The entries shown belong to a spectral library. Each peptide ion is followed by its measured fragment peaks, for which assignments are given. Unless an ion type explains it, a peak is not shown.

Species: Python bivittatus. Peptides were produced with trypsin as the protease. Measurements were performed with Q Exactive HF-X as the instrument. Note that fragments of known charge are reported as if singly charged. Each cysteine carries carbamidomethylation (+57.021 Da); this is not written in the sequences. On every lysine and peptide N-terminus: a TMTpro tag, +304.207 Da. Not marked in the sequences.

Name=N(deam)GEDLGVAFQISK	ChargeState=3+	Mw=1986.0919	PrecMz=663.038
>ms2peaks
120.081 / 30 (imm(F)); 157.097 / 2 (int(GV)); 191.118 / 8 (int(AF-CO)); 201.124 / 1 (int(IS)); 219.113 / 6 (int(AF))
228.135 / 2 (int(GVA)); 276.134 / 11 (int(FQ)); 305.214 / 6 (whole tag); 347.171 / 4 (int(AFQ)); 420.242 / 12 (b1)
451.320 / 24 (y1); 477.263 / 1 (b2); 520.345 / 1 (y2-H2O); 538.352 / 67 (y2); 606.305 / 4 (b3)
651.436 / 33 (y3); 703.321 / 4 (b4-H2O); 721.333 / 32 (b4); 761.484 / 4 (y4-H2O); 762.468 / 6 (y4-NH3)
779.495 / 9 (y4); 816.406 / 1 (b5-H2O); 834.417 / 17 (b5); 873.428 / 4 (b6-H2O); 891.438 / 100 (b6)
926.562 / 6 (y5); 962.511 / 7 (a7); 990.507 / 23 (b7); 997.600 / 2 (y6); 1033.552 / 1 (a8)
1061.543 / 29 (b8); 1208.612 / 5 (b9); 1336.668 / 1 (b10)
END
Probability correct: 99%

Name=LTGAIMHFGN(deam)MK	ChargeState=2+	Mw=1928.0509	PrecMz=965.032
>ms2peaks
110.072 / 12 (imm(H)); 305.214 / 49 (whole tag); 390.304 / 44 (a1); 418.298 / 100 (b1); 451.320 / 41 (y1)
519.347 / 16 (b2); 548.376 / 10 (a3); 576.368 / 12 (b3); 582.361 / 49 (y2); 619.410 / 8 (a4)
647.404 / 47 (b4); 754.410 / 39 (y4); 760.489 / 57 (b5); 891.529 / 49 (b6); 901.479 / 52 (y5)
1000.594 / 14 (a7); 1028.588 / 42 (b7); 1038.535 / 42 (y6); 1147.664 / 13 (a8); 1169.575 / 24 (y7)
1175.659 / 15 (b8); 1282.666 / 10 (y8); 1347.705 / 38 (b10); 1410.720 / 12 (y10); 1511.765 / 27 (y11)
END
Probability correct: 98%